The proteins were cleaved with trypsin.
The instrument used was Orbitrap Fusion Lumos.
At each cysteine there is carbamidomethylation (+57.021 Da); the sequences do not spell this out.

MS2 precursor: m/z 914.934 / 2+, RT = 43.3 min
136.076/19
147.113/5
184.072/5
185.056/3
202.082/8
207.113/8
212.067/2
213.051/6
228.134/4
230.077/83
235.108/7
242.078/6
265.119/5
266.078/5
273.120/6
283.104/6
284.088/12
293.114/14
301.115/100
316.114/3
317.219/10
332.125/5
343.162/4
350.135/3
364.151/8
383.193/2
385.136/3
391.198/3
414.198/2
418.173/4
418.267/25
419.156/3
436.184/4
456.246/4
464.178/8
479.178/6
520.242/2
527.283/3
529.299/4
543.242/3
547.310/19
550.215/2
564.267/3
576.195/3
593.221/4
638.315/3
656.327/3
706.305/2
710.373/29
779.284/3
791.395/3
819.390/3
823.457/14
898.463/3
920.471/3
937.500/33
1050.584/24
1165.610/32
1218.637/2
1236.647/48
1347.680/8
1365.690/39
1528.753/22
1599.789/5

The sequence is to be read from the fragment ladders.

The precursor sits at m/z 914.934 with charge 2+, so the neutral mass is 1827.853 Da.

y series (read from the C-terminus; start 19.018, water plus a proton):
y1 147.113: +128.095 = K
y3 317.219: +170.106 = a gap consistent with A + V, or G + L/I
y4 418.267: +101.048 = T
y5 547.310: +129.043 = E
y6 710.373: +163.063 = Y
y7 823.457: +113.084 = L/I
y8 937.500: +114.043 = N
y9 1050.584: +113.084 = L/I
y10 1165.610: +115.026 = D
y11 1236.647: +71.037 = A
y12 1365.690: +129.043 = E
y13 1528.753: +163.063 = Y
y14 1599.789: +71.036 = A
End of the y ladder to MH+: 229.07 = a gap consistent with D + N

b series read N-terminus first; origin at a proton (1.007):
b2 230.077: +229.070 = a gap consistent with D + N
b3 301.115: +71.038 = A
b4 464.178: +163.063 = Y
b5 593.221: +129.043 = E
b(n) 779.284: +186.063 = a gap consistent with W, or A + D, or E + G

Putting the steps together: (229.070 Da)AYEADLNLYET(170.106 Da)K. This is not a full sequence. L stands for leucine or isoleucine, which have the same mass.

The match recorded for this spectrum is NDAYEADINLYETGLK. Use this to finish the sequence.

Gap 229.070 -> ND (229.070)
Gap 170.106 -> GL (170.106)
Total: 1827.853 Da calculated, 1827.853 Da from the precursor.

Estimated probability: 99%
Fragment annotation: [(147.113, "y1"), (317.219, "y3"), (418.267, "y4"), (547.310, "y5"), (710.373, "y6"), (823.457, "y7"), (937.500, "y8"), (1050.584, "y9"), (1165.610, "y10"), (1236.647, "y11"), (1365.690, "y12"), (1528.753, "y13"), (1599.789, "y14"), (230.077, "b2"), (301.115, "b3"), (464.178, "b4"), (593.221, "b5"), (779.284, "b7"), (529.299, "y5-H2O"), (920.471, "y8-NH3"), (1218.637, "y11-H2O"), (1347.680, "y12-H2O"), (791.395, "y14-H2O 2+"), (212.067, "b2-H2O"), (213.051, "b2-NH3"), (283.104, "b3-H2O"), (284.088, "b3-NH3"), (576.195, "b5-NH3"), (202.082, "a2"), (273.120, "a3"), (436.184, "a4"), (207.113, "internal AY-CO"), (228.134, "internal IN"), (235.108, "internal AY"), (265.119, "internal YE-CO"), (293.114, "internal YE"), (316.114, "internal EAD"), (343.162, "internal DIN"), (350.135, "internal DAY"), (364.151, "internal AYE"), (391.198, "internal NLY"), (414.198, "internal ADIN"), (456.246, "internal DINL"), (479.178, "internal DAYE"), (520.242, "internal NLYE"), (136.076, "imm(Y)")]